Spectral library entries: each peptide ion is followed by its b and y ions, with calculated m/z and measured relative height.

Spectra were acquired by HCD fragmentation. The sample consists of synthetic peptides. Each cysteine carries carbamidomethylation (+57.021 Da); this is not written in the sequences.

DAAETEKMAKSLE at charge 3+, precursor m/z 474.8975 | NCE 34
148.060   100 "y1",
187.071   79 "b2",
258.108   10 "b3",
261.145   26 "y2",
348.177   7 "y3",
403.726   12 "y7²⁺",
468.247   5 "y8²⁺",
476.271   17 "y4",
518.771   33 "y9²⁺",
547.309   24 "y5",
583.292   21 "y10²⁺",
618.811   62 "y11²⁺",
654.329   7 "y12²⁺",
678.349   19 "y6",
806.444   14 "y7",
935.487   5 "y8",
1036.534   7 "y9"

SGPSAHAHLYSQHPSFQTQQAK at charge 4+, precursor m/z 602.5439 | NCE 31
145.061   39 "b2",
147.113   21 "y1",
218.150   17 "y2",
242.114   4 "b3",
346.208   8 "y3",
373.172   7 "b8²⁺",
425.725   3 "y7²⁺",
429.714   3 "b9²⁺",
462.897   3 "y12³⁺",
474.267   4 "y4",
511.246   5 "b10²⁺",
517.767   100 "y9²⁺",
537.242   3 "b6",
575.315   20 "y5",
586.296   15 "y10²⁺",
600.632   6 "y15³⁺",
608.279   4 "b7",
611.620   3 "b17³⁺",
645.303   3 "b18³⁺",
650.326   3 "y11²⁺",
669.998   20 "y17³⁺",
687.321   8 "b13²⁺",
687.989   6 "b19³⁺",
693.677   23 "y18³⁺",
693.842   18 "y12²⁺",
703.373   19 "y6",
722.687   69 "y19³⁺",
745.338   11 "b8",
754.354   3 "b21³⁺",
755.038   70 "y20³⁺",
774.045   18 "y21³⁺",
775.373   35 "y13²⁺",
831.915   24 "y14²⁺",
850.442   24 "y7",
858.422   3 "b9",
900.445   22 "y15²⁺",
916.927   4 "b17²⁺",
935.963   9 "y16²⁺",
937.474   27 "y8",
1021.485   4 "b10",
1034.526   67 "y9",
1171.585   3 "y10",
1236.576   5 "b12"

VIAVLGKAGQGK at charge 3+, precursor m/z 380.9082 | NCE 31
147.113   8 "y1",
204.134   16 "y2",
213.160   35 "b2",
284.197   27 "b3",
294.677   9 "y6²⁺",
323.188   20 "y7²⁺",
332.193   6 "y3",
379.730   85 "y8²⁺",
389.214   29 "y4",
429.264   30 "y9²⁺",
460.251   55 "y5",
464.782   41 "y10²⁺",
521.324   7 "y11²⁺",
588.346   16 "y6",
645.368   100 "y7",
758.452   80 "y8",
857.520   10 "y9",
928.557   4 "y10"

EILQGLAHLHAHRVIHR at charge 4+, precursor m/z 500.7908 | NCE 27
175.119   4 "y1",
243.134   7 "b2",
409.249   1 "y6²⁺",
425.915   6 "y10³⁺",
431.743   7 "b8²⁺",
444.767   2 "y7²⁺",
449.594   12 "y11³⁺",
487.288   6 "y12³⁺",
506.296   100 "y13³⁺",
513.297   7 "y8²⁺",
548.982   31 "y14³⁺",
569.839   7 "y9²⁺",
586.676   54 "y15³⁺",
624.371   2 "y16³⁺",
638.368   7 "y10²⁺",
673.887   10 "y11²⁺",
730.429   1 "y12²⁺",
758.940   17 "y13²⁺"

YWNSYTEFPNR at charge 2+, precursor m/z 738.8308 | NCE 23
175.119   6 "y1",
289.162   3 "y2",
350.150   75 "b2",
386.215   51 "y3",
464.193   19 "b3",
533.283   32 "y4",
551.225   12 "b4",
564.259   3 "y9²⁺",
657.299   7 "y10²⁺",
662.326   18 "y5",
714.288   5 "b5",
763.373   68 "y6",
815.336   2 "b6",
926.437   35 "y7",
944.378   4 "b7",
1013.469   41 "y8",
1091.447   6 "b8",
1127.512   100 "y9",
1313.591   2 "y10"

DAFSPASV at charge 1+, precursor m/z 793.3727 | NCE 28
187.071   3 "b2",
205.118   7 "y2",
276.155   3 "y3",
334.140   16 "b3",
373.208   100 "y4",
421.172   14 "b4",
460.240   20 "y5",
518.225   3 "b5",
589.262   5 "b6",
607.309   1 "y6",
676.294   4 "b7"

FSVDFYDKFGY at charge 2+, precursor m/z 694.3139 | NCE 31
182.081   43 "y1",
235.108   100 "b2",
239.103   25 "y2",
334.176   4 "b3",
386.171   8 "y3",
449.203   33 "b4",
470.216   3 "y7²⁺",
514.266   32 "y4",
577.264   1 "y9²⁺",
596.271   5 "b5",
629.293   43 "y5",
759.335   3 "b6",
792.356   50 "y6",
874.362   5 "b7",
939.425   37 "y7",
1002.457   7 "b8",
1054.452   52 "y8",
1149.525   6 "b9",
1153.520   19 "y9",
1206.547   4 "b10",
1240.552   13 "y10"